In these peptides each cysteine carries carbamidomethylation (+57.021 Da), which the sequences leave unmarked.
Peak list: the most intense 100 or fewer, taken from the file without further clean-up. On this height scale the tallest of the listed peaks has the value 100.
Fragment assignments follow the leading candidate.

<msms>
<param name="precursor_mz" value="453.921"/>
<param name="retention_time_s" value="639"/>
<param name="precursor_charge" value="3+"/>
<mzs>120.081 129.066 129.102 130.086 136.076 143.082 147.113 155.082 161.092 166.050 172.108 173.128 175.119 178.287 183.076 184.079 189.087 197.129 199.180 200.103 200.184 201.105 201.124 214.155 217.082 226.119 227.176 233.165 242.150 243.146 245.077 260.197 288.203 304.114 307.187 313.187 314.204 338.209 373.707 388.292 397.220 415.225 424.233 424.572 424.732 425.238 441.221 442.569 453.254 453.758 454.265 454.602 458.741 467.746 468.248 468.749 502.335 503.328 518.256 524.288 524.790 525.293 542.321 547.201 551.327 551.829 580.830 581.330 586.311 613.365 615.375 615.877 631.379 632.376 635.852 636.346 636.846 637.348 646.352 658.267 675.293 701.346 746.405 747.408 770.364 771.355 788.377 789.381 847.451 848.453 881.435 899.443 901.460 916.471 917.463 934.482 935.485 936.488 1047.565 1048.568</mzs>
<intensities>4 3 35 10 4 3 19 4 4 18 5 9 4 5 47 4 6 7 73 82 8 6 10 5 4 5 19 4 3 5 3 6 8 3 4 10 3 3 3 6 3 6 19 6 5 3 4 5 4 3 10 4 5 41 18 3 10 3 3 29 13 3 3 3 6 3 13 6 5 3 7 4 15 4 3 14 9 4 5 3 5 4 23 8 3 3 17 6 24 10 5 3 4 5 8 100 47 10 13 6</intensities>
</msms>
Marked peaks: 147.11 (y1+ +K), 260.20 (y2+ +I), 388.29 (y3+ +K), 502.34 (y4+ +N), 631.38 (y5+ +E), 746.41 (y6+ +D), 373.71 (y6++), 847.45 (y7+ +T), 424.23 (y7++), 934.48 (y8+ +S), 467.75 (y8++), 1047.57 (y9+ +I), 524.29 (y9++), 580.83 (y10++ +I), 200.10 (b2+ +AQ), 313.19 (b3+ +I), 129.10 (y1-H2O+), 130.09 (y1-NH3+), 613.37 (y5-H2O+), 307.19 (y5-H2O++), 415.23 (y7-H2O++), 916.47 (y8-H2O+), 917.46 (y8-NH3+), 458.74 (y8-H2O++), 635.85 (y11-H2O++), 636.35 (y11-NH3++), 183.08 (b2-NH3+), 172.11 (a2+), 161.09 (int. ST-CO), 173.13 (int. IS-CO), 189.09 (int. ST), 199.18 (int. II-CO), 201.12 (int. IS), 214.16 (int. QI-CO), 217.08 (int. TD), 227.18 (int. II), 242.15 (int. QI), 243.15 (int. NK), 245.08 (int. DE), 304.11 (int. STD), 184.08 (b2-NH3+ M+1), 200.18 (int. II-CO M+1), 201.11 (b2+ M+1), 424.73 (y7++ M+1), 468.25 (y8++ M+1), 468.75 (y8++ M+2), 524.79 (y9++ M+1), 525.29 (y9++ M+2), 581.33 (y10++ M+1), 632.38 (y5+ M+1), 636.85 (y11-NH3++ M+1), 637.35 (y11-NH3++ M+2), 747.41 (y6+ M+1), 848.45 (y7+ M+1), 935.49 (y8+ M+1), 936.49 (y8+ M+2), 1048.57 (y9+ M+1)
Best candidate: AQIISTDENKIK
How sure: secure, 99%
Next best: none found
Molecular formula: C58H102N16O21; Intensity explained: 80%; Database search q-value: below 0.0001; Protein: Tudor domain-containing protein 7 (Tdrd7, Q8K1H1); Protein positions: 520-531

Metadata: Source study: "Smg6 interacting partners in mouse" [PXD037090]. This one is from Mus musculus. Adult mouse testis lysate in nondenaturing buffer; IP with anti-SMG6, anti-SMG7 or rabbit IgG on Dynabeads Protein G; washed; nanoLC (C18, 30 min gradient) Orbitrap MS with HCD data-dependent acquisition. Recorded for this sample: material: chromatoid body from testis; genotype: control (Smg6 floxed, Ngn3-Cre negative); extract: DDX4 immunoprecipitation (chromatoid body isolation). Protease: trypsin. Data were collected with HCD fragmentation on LTQ Orbitrap Elite.